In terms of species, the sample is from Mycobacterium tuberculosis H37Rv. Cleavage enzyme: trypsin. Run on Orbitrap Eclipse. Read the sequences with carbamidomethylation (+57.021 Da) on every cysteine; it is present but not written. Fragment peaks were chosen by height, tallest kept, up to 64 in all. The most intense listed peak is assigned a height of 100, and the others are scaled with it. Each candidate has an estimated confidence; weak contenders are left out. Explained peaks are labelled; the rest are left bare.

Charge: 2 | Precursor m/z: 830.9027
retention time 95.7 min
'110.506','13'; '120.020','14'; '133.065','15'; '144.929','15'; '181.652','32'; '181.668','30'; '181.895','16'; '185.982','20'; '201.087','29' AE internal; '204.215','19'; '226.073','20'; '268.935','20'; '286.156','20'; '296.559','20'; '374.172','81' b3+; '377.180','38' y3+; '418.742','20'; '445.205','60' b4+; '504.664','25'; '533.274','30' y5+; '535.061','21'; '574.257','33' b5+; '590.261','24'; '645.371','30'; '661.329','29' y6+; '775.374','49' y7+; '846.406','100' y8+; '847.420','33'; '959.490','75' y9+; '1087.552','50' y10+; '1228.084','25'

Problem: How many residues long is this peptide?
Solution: 15 residues.

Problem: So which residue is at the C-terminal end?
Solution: R (arginine).

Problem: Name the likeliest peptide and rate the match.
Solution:
1. [Gln->pyro-Glu]-QYVAEQLANQGVSDR, almost certain